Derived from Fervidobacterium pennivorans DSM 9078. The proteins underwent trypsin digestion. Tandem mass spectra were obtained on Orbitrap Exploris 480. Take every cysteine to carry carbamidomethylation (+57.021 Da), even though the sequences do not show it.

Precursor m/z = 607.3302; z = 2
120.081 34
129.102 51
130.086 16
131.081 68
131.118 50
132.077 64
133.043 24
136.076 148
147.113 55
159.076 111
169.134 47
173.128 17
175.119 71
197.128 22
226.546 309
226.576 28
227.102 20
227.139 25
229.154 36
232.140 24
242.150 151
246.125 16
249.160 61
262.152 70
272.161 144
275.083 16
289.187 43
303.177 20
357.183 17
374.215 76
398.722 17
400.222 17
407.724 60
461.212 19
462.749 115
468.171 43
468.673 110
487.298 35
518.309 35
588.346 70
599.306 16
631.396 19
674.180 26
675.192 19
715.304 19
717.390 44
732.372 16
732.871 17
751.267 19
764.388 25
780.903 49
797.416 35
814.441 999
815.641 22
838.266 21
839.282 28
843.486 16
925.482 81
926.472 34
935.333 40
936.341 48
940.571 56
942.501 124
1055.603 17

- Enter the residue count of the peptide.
  A total of 11 residues.

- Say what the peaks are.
  a_2 (131.081); b_2 (159.076); y_1 (175.119); internal PE (227.102); internal IQ (242.150); b_3 (272.161); y_2 (303.177); y_3 (374.215); y_7-H2O++ (398.722); b_4 (400.222); y_7++ (407.724); y_8-H2O++ (462.749); y_4 (487.298); y_5 (588.346); y_6 (717.390); y_7-NH3 (797.416); y_7 (814.441); y_8-NH3 (925.482); y_8 (942.501)

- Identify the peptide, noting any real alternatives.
  SAIQPETIAQR
Probability correct: 99%
Not ruled out: n/a

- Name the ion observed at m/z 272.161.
  The ion observed at m/z 272.161 is b_3. It represents the first 3 residues (SAI), charge 1+.

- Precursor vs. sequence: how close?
  A theoretical m/z of 607.3304 puts the error at -0.3 ppm.